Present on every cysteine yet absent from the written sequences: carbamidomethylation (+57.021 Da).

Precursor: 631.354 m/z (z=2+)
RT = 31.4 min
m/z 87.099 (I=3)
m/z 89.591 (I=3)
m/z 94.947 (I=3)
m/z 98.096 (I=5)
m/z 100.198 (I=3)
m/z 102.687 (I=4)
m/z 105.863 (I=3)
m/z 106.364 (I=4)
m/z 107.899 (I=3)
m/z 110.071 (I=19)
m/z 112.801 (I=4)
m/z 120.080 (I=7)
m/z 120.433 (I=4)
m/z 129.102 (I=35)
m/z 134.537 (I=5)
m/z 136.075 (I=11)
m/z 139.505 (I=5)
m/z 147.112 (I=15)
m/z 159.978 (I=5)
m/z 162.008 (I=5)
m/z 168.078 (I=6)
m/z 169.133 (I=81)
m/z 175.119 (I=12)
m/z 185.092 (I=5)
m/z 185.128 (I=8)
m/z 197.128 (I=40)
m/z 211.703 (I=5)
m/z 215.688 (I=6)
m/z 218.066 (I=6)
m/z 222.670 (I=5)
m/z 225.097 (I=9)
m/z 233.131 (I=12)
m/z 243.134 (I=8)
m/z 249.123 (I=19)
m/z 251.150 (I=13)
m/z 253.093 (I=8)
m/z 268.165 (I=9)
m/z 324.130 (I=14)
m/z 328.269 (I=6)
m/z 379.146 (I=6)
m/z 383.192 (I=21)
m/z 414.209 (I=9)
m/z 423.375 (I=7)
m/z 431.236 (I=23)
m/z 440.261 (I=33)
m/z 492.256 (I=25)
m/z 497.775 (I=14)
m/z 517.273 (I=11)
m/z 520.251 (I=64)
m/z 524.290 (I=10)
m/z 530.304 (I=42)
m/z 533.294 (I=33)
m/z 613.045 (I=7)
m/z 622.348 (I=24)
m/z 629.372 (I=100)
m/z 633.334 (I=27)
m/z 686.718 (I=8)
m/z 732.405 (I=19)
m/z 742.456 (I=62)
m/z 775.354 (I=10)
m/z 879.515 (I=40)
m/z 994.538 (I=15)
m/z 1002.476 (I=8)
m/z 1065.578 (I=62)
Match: (+26)-AVADHIVVGAGAR (fair)
Peaks accounted for:
mz,ion
110.071,immonium H
169.133,a2
175.119,y1
197.128,b2
225.097,internal-DH-28
251.150,internal-HI
253.093,internal-DH
268.165,b3
324.130,internal-ADH
383.192,b4
414.209,y5-17
431.236,y5
440.261,y9^2
492.256,a5
497.775,y10^2
520.251,b5
524.290,y11-18^2
530.304,y6
533.294,y11^2
622.348,precursor-18^2
629.372,y7
633.334,b6
732.405,b7
742.456,y8
879.515,y9
994.538,y10
1065.578,y11

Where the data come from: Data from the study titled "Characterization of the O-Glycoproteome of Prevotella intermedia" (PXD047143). The sample is from Prevotella intermedia ATCC 25611 = DSM 20706. Experimental condition: strain: ATCC 25611. Protease for the digest: trypsin. Data were collected on Orbitrap Fusion Lumos.